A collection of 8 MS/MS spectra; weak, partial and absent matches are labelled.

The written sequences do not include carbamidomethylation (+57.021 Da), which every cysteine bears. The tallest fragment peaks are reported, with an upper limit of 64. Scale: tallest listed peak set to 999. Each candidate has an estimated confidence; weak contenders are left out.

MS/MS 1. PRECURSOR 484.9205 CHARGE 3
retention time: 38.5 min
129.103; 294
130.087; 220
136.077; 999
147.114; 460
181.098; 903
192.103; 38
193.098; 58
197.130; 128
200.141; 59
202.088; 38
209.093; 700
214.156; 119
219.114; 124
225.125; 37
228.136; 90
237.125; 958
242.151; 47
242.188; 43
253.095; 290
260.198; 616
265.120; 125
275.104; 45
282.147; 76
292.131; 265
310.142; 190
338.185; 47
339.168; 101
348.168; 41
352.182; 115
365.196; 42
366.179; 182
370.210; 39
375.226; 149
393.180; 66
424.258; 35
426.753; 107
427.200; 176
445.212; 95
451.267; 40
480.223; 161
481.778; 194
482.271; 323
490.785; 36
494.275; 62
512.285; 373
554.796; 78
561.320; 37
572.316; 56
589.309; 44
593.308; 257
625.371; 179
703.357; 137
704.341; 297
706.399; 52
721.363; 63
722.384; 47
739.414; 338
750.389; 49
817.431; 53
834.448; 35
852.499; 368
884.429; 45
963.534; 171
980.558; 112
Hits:
* (-18.01)-EPTYQLNIHDIK: favoured
Neutral mass: 1451.740 Da
Annotation:
| m/z | ion |
|---|---|
| 129.103 | y1-H2O |
| 130.087 | y1-NH3 |
| 136.077 | Imm-Y |
| 147.114 | y1 |
| 181.098 | a2 |
| 200.141 | internal LN-CO |
| 209.093 | b2 |
| 214.156 | internal QL-CO |
| 228.136 | internal LN |
| 237.125 | internal TY-CO |
| 242.151 | internal QL |
| 242.188 | y2-H2O |
| 253.095 | internal HD |
| 260.198 | y2 |
| 265.120 | internal TY |
| 282.147 | a3 |
| 292.131 | b3-H2O |
| 310.142 | b3 |
| 365.196 | internal NIH |
| 366.179 | internal IHD |
| 370.210 | y6(2+) |
| 375.226 | y3 |
| 393.180 | internal TYQ |
| 426.753 | y7(2+) |
| 480.223 | internal NIHD |
| 481.778 | y8-H2O(2+) |
| 482.271 | y8-NH3(2+) |
| 490.785 | y8(2+) |
| 494.275 | y4-H2O |
| 512.285 | y4 |
| 572.316 | y9(2+) |
| 625.371 | y5 |
| 722.384 | y6-NH3 |
| 739.414 | y6 |
| 852.499 | y7 |
| 963.534 | y8-NH3 |
| 980.558 | y8 |

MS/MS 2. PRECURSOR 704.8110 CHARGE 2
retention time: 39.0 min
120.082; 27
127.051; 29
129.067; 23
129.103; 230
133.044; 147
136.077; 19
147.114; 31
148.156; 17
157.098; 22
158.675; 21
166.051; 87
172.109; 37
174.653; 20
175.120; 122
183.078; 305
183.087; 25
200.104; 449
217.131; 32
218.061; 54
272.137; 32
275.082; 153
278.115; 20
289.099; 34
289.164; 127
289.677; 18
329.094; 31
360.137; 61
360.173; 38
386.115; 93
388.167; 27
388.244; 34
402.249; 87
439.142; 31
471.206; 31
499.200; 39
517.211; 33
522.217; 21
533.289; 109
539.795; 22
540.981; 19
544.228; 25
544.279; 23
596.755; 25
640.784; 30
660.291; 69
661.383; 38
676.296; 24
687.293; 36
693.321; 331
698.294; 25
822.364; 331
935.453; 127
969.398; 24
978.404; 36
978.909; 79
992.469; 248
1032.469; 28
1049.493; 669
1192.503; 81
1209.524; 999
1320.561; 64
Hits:
* AQCGGLECMLNR: secure
Bonds covered: 10 of 11 | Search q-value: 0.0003 | Neutral mass: 1407.607 Da | Cleavage: one end was not made by the enzyme
Annotation:
| m/z | ion |
|---|---|
| 133.044 | Imm-C(cam) |
| 172.109 | a2 |
| 175.120 | y1 |
| 183.078 | b2-NH3 |
| 200.104 | b2 |
| 218.061 | internal CG |
| 272.137 | y2-NH3 |
| 275.082 | internal CGG |
| 289.099 | internal QC |
| 289.164 | y2 |
| 360.137 | b3 |
| 388.167 | internal CGGL |
| 402.249 | y3 |
| 533.289 | y4 |
| 596.755 | y10-NH3(2+) |
| 660.291 | y11-H2O(2+) |
| 676.296 | y5-NH3 |
| 693.321 | y5 |
| 698.294 | b7-H2O |
| 822.364 | y6 |
| 935.453 | y7 |
| 992.469 | y8 |
| 1032.469 | y9-NH3 |
| 1049.493 | y9 |
| 1192.503 | y10-NH3 |
| 1209.524 | y10 |
| 1320.561 | y11-NH3 |

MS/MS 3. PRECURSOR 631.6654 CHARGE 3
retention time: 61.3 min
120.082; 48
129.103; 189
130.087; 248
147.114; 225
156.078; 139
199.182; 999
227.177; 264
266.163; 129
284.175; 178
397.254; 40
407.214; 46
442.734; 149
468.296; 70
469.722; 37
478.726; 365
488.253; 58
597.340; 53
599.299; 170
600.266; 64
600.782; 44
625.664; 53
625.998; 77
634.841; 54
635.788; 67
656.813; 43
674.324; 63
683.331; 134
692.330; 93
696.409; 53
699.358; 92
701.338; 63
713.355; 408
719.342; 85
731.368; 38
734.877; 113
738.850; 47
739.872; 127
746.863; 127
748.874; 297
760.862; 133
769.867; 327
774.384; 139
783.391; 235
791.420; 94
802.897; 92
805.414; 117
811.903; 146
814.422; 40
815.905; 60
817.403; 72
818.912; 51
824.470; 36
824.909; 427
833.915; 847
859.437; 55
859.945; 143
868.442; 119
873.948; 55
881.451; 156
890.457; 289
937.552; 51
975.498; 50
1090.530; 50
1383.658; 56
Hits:
* LLTSLFQDLQVEALHK plus a calcium ion in place of two protons (+37.947 Da), site not determined: probable
Neutral mass: 1891.974 Da
Annotation:
| m/z | ion |
|---|---|
| 120.082 | Imm-F |
| 129.103 | y1-H2O |
| 130.087 | y1-NH3 |
| 147.114 | y1 |
| 199.182 | a2 |
| 227.177 | b2 |
| 266.163 | y2-H2O |
| 284.175 | y2 |
| 397.254 | y3 |
| 468.296 | y4 |
| 597.340 | y5 |
| 625.664 | parent-H2O(3+) |
| 625.998 | parent-NH3(3+) |
| 674.324 | y11-H2O(2+) |
| 683.331 | y11(2+) |
| 696.409 | y6 |
| 731.368 | y12-NH3(2+) |
| 739.872 | y12(2+) |
| 774.384 | y13-H2O(2+) |
| 783.391 | y13(2+) |
| 824.470 | y7 |
| 824.909 | y14-H2O(2+) |
| 833.915 | y14(2+) |
| 873.948 | b15(2+) |
| 881.451 | y15-H2O(2+) |
| 890.457 | y15(2+) |
| 937.552 | y8 |
| 1090.530 | y9 |

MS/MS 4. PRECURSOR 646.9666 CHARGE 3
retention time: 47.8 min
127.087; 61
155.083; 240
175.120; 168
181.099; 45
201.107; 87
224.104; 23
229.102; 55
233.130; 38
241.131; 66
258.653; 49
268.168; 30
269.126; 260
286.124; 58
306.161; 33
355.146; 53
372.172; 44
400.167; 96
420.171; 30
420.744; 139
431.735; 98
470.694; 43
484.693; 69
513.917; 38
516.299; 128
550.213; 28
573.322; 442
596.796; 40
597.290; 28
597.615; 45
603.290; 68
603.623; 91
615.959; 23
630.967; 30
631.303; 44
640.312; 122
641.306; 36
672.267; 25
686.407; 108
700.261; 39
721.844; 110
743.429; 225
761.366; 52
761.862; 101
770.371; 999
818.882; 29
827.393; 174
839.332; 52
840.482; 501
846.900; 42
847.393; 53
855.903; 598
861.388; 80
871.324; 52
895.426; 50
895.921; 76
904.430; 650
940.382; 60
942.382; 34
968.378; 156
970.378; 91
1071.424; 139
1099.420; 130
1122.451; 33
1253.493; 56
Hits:
* MPGNPYSSNEPGIGPLMR with a sodium ion in place of a proton (+21.982 Da) (unlocalised): probable
Neutral mass: 1937.878 Da
Annotation:
| m/z | ion |
|---|---|
| 127.087 | internal PG-CO |
| 155.083 | internal PG |
| 175.120 | y1 |
| 201.107 | a2 |
| 229.102 | b2 |
| 258.653 | y4(2+) |
| 268.168 | internal PGI |
| 269.126 | internal PGN |
| 286.124 | b3 |
| 306.161 | y2 |
| 372.172 | a4 |
| 400.167 | b4 |
| 420.744 | y8(2+) |
| 516.299 | y4 |
| 573.322 | y5 |
| 596.796 | y11(2+) |
| 603.290 | y17(3+) |
| 603.623 | y17(3+)+i |
| 631.303 | y12-H2O(2+) |
| 640.312 | y12(2+) |
| 686.407 | y6 |
| 700.261 | internal PYSSNE(+21.98) |
| 721.844 | y13(2+) |
| 743.429 | y7 |
| 761.366 | y14-H2O(2+) |
| 761.862 | y14-NH3(2+) |
| 770.371 | y14(2+) |
| 818.882 | y15-NH3(2+) |
| 827.393 | y15(2+) |
| 840.482 | y8 |
| 846.900 | y16-H2O(2+) |
| 847.393 | y16-NH3(2+) |
| 855.903 | y16(2+) |
| 895.426 | y17-H2O(2+) |
| 895.921 | y17-NH3(2+) |
| 904.430 | y17(2+) |
| 1071.424 | a10 |
| 1099.420 | b10 |
| 1253.493 | b12 |

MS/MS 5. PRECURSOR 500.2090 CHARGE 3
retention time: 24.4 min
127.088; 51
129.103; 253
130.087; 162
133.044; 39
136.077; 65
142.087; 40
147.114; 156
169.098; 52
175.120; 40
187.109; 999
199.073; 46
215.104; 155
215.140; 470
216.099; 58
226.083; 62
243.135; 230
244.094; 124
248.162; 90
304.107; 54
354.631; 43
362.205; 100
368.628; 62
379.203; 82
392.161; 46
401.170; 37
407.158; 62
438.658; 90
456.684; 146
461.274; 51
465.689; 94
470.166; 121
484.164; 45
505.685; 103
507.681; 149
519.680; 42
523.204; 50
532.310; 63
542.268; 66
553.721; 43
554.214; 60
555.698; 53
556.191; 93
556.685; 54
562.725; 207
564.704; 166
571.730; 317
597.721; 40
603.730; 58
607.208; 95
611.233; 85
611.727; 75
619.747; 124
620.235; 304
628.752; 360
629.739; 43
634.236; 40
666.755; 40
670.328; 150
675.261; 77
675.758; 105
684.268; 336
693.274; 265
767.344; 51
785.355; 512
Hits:
* LENPDEACAVSQK plus a calcium ion in place of two protons (+37.947 Da), site not determined: probable
Neutral mass: 1497.605 Da
Annotation:
| m/z | ion |
|---|---|
| 129.103 | y1-H2O |
| 130.087 | y1-NH3 |
| 133.044 | Imm-C(cam) |
| 147.114 | y1 |
| 169.098 | internal VS-H2O |
| 187.109 | internal VS |
| 215.140 | a2 |
| 216.099 | internal SQ |
| 226.083 | internal EN-H2O |
| 243.135 | b2 |
| 244.094 | internal EN |
| 362.205 | y3 |
| 456.684 | y8-H2O(2+) |
| 461.274 | y4 |
| 465.689 | y8(2+) |
| 523.204 | y9(2+) |
| 532.310 | y5 |
| 562.725 | y10-H2O(2+) |
| 571.730 | y10(2+) |
| 619.747 | y11-H2O(2+) |
| 620.235 | y11-NH3(2+) |
| 628.752 | y11(2+) |
| 684.268 | y12-H2O(2+) |
| 693.274 | y12(2+) |

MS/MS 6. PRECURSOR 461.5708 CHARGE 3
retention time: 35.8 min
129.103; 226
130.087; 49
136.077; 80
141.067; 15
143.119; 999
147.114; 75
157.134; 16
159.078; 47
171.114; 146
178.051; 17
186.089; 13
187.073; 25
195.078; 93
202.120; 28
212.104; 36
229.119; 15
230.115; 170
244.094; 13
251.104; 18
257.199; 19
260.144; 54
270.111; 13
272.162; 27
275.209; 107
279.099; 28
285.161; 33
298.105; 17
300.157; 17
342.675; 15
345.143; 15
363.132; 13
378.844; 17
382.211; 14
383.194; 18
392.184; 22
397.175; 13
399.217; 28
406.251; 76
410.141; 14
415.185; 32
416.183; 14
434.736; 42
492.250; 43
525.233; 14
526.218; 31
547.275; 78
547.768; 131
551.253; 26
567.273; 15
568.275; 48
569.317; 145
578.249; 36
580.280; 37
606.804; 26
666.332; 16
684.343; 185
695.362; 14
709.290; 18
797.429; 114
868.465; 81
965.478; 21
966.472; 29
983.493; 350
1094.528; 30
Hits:
* GITQN(+0.98)ALDYMKK: secure
Bonds covered: 10 of 11 | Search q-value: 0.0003 | Neutral mass: 1381.691 Da
Annotation:
| m/z | ion |
|---|---|
| 129.103 | y1-H2O |
| 130.087 | y1-NH3 |
| 136.077 | Imm-Y |
| 143.119 | a2 |
| 147.114 | y1 |
| 159.078 | internal N(+0.98)A-CO |
| 171.114 | b2 |
| 187.073 | internal N(+0.98)A |
| 202.120 | internal TQ-CO |
| 212.104 | internal TQ-H2O |
| 229.119 | internal LD |
| 230.115 | internal TQ |
| 244.094 | internal QN(+0.98) |
| 251.104 | internal DY-CO |
| 257.199 | y2-H2O |
| 260.144 | internal MK |
| 272.162 | b3 |
| 275.209 | y2 |
| 279.099 | internal DY |
| 285.161 | y4(2+) |
| 300.157 | internal N(+0.98)AL |
| 342.675 | y5(2+) |
| 345.143 | internal TQN(+0.98) |
| 382.211 | b4-H2O |
| 383.194 | b4-NH3 |
| 392.184 | internal LDY |
| 399.217 | y6(2+) |
| 406.251 | y3 |
| 410.141 | internal DYM |
| 415.185 | internal N(+0.98)ALD |
| 416.183 | internal TQN(+0.98)A |
| 434.736 | y7(2+) |
| 492.250 | y8(2+) |
| 547.275 | y9-H2O(2+) |
| 547.768 | y9-NH3(2+) |
| 568.275 | b6-H2O |
| 569.317 | y4 |
| 606.804 | y10(2+) |
| 666.332 | y5-H2O |
| 684.343 | y5 |
| 797.429 | y6 |
| 868.465 | y7 |
| 965.478 | y8-H2O |
| 966.472 | y8-NH3 |
| 983.493 | y8 |
| 1094.528 | y9-NH3 |

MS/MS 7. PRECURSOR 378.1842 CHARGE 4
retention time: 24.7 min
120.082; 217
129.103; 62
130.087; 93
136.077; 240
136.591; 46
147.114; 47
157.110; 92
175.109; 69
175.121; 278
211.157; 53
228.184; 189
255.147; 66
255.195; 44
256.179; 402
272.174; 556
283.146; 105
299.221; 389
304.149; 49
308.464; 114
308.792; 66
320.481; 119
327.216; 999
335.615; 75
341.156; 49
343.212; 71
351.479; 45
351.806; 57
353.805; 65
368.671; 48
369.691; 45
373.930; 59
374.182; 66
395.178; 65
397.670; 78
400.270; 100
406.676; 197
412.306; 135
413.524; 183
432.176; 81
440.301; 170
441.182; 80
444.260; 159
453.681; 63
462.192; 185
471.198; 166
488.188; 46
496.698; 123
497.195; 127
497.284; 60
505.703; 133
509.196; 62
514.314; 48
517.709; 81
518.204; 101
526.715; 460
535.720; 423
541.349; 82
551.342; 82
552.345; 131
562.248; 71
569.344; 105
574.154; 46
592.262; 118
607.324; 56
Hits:
* RVALEEMENKPR and a calcium ion in place of two protons (+37.947 Da), position not fixed by the fragments: probable
Neutral mass: 1508.708 Da
Annotation:
| m/z | ion |
|---|---|
| 120.082 | b2-NH3(2+) |
| 136.591 | y2(2+) |
| 157.110 | y1-H2O |
| 175.121 | y1 |
| 228.184 | a2 |
| 255.147 | y2-NH3 |
| 256.179 | b2 |
| 272.174 | y2 |
| 299.221 | a3 |
| 327.216 | b3 |
| 341.156 | y5(2+) |
| 373.930 | parent-NH3(4+) |
| 374.182 | parent-NH3(4+)+i |
| 395.178 | y9(3+) |
| 397.670 | y6-H2O(2+) |
| 400.270 | y3 |
| 406.676 | y6(2+) |
| 412.306 | a4 |
| 413.524 | b10(3+) |
| 440.301 | b4 |
| 462.192 | y7-H2O(2+) |
| 471.198 | y7(2+) |
| 497.284 | y4-NH3 |
| 514.314 | y4 |
| 526.715 | y8-H2O(2+) |
| 535.720 | y8(2+) |
| 541.349 | a5 |
| 569.344 | b5 |
| 592.262 | y9(2+) |

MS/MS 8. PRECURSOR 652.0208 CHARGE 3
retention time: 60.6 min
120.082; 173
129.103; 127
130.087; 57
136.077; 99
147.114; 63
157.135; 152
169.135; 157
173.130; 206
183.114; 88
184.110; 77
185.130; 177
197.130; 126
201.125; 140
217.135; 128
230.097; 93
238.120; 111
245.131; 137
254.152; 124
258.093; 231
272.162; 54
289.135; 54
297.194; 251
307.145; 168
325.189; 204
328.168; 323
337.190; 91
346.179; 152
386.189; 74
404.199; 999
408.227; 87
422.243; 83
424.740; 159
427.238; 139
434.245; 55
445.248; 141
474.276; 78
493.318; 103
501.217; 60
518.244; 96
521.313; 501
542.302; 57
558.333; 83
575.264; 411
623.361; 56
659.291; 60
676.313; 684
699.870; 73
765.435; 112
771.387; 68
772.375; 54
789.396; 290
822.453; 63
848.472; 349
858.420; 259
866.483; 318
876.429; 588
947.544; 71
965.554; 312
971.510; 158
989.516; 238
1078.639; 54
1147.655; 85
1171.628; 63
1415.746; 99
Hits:
* LASAPVPFT(-18.01)VLSLTGNPCK: favoured
Neutral mass: 1953.041 Da
Annotation:
| m/z | ion |
|---|---|
| 120.082 | Imm-F |
| 129.103 | y1-H2O |
| 130.087 | y1-NH3 |
| 147.114 | y1 |
| 157.135 | a2 |
| 169.135 | internal PV-CO |
| 173.130 | internal LS-CO |
| 183.114 | internal T(-18.01)V |
| 185.130 | b2 |
| 197.130 | internal PV |
| 201.125 | internal LS |
| 217.135 | internal PF-CO |
| 230.097 | internal PC-CO |
| 245.131 | internal PF |
| 254.152 | b3-H2O |
| 258.093 | internal PC |
| 272.162 | b3 |
| 289.135 | y2-H2O |
| 307.145 | y2 |
| 325.189 | b4-H2O |
| 328.168 | internal PFT(-18.01) |
| 386.189 | y3-H2O |
| 404.199 | y3 |
| 422.243 | b5-H2O |
| 427.238 | internal VPFT(-18.01) |
| 501.217 | y4-NH3 |
| 518.244 | y4 |
| 521.313 | b6-H2O |
| 575.264 | y5 |
| 623.361 | internal PVPFT(-18.01)V |
| 659.291 | y6-NH3 |
| 676.313 | y6 |
| 699.870 | y13-NH3(2+) |
| 765.435 | b8-H2O |
| 771.387 | y7-H2O |
| 772.375 | y7-NH3 |
| 789.396 | y7 |
| 848.472 | b9-H2O |
| 858.420 | y8-H2O |
| 866.483 | b9 |
| 876.429 | y8 |
| 947.544 | b10-H2O |
| 965.554 | b10 |
| 971.510 | y9-H2O |
| 989.516 | y9 |
| 1078.639 | b11 |
| 1147.655 | b12-H2O |
| 1171.628 | y11 |
| 1415.746 | y13 |

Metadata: The sample was digested using trypsin. Instrument used: Orbitrap Exploris 480. Fragmentation used: HCD.